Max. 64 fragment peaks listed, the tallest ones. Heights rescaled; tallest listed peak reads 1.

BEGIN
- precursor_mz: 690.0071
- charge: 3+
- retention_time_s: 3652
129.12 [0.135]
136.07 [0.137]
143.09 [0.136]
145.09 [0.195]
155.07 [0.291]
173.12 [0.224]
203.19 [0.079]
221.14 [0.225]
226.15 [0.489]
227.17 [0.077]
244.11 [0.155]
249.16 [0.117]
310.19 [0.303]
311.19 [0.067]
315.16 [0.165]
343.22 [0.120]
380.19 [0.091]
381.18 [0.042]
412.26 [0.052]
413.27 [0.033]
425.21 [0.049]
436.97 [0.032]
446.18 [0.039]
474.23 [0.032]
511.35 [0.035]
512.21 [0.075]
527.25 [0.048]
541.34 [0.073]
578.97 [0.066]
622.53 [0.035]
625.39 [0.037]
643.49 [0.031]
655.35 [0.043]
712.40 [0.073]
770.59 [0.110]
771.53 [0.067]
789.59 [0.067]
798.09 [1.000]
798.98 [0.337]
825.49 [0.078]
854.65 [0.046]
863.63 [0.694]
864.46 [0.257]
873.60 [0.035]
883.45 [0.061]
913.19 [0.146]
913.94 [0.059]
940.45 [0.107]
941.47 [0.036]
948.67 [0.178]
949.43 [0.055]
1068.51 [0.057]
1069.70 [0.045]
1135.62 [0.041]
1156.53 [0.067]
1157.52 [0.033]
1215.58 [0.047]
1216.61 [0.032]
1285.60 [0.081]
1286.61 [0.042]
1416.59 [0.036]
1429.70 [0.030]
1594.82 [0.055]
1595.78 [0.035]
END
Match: ATAVMPD[Dehydrated]GQFKDISLSDYK, 85%
Elemental formula: C92H142N22O30S
Calculated monoisotopic mass: 2066.9983 Da
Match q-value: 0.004
Protein match: Peroxiredoxin-1 (PRDX1, Q06830)
Protein positions: 17-35
Organism: Homo sapiens
Measured neutral mass: 2066.999 Da
Stretches of unproven order: A1-T2, P6-Q9, Y18-K19
Marked peaks:
  798.09 y14++
  863.63 y15++
  226.15 b3-H2O
  310.19 y2
  155.07 b2-H2O
  173.12 b2
  145.09 a2
  948.67 y17++
  315.16 a4
  244.11 b3
  913.19 y16++
  136.07 imm Y
  129.12 y1-H2O
  343.22 b4
  940.45 y8
  825.49 y7
  512.21 y4
  712.40 y6
  1068.51 y9
  1594.82 y14
  425.21 y3
  1215.58 y10
  1069.70 y9 isotope
  625.39 y5
  941.47 y8 isotope
  622.53 b12++
  1595.78 y14 isotope
  1216.61 y10 isotope
  474.23 b5

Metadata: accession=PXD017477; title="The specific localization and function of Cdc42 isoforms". Biological source: Homo sapiens. Conditions of this sample: strain: HEK; material: cell lysate; extract: GFP-Trap immunoprecipitation, on-bead trypsin/LysC digest; time: 2 days after transfection. Digestion protease: trypsin. Setup: Orbitrap Fusion, HCD. Fragments were measured at unit resolution, so match them within 0.5 m/z.